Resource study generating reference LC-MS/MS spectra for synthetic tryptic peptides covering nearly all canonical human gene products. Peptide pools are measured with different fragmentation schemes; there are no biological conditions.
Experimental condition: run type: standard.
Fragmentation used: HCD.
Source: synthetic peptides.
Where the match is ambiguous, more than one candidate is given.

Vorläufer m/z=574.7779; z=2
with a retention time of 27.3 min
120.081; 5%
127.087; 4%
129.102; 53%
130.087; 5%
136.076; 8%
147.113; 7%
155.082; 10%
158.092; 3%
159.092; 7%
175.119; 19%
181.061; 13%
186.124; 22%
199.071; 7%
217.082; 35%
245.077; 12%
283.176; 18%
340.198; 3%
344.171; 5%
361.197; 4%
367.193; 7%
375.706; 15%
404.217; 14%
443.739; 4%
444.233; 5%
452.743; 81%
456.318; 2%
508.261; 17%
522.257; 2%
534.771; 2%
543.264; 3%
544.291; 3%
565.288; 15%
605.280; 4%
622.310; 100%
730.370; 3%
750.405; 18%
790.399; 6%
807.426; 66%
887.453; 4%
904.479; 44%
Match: DEPGKGGFWR
Confidence: 0.99
PTMs: none; Elemental formula: C52H73N15O15; Calculated mass: 1147.5411 Da; Precursor error: +0.2 ppm; Matched intensity: 83%; Bond coverage: 8 of 9; Stretches of unproven order: D1-E2
Peak assignments: y1+ +R (175.119) | y2+ +W (361.197) | y3+ +F (508.261) | y4+ +G (565.288) | y5+ +G (622.310) | y6+ +K (750.405) | y6++ (375.706) | y7+ +G (807.426) | y7++ (404.217) | y8+ +P (904.479) | y8++ (452.743) | b2+ +DE (245.077) | y1-NH3+ (158.092) | y2-NH3+ (344.171) | y5-NH3+ (605.280) | y6-NH3++ (367.193) | y7-NH3+ (790.399) | y8-NH3+ (887.453) | y8-NH3++ (444.233) | a2+ (217.082) | internal PG-CO (127.087) | internal PG (155.082) | internal GK (186.124) | internal PGK (283.176) | internal PGKG (340.198) | internal PGKGGF (544.291) | F immonium (120.081) | W immonium (159.092)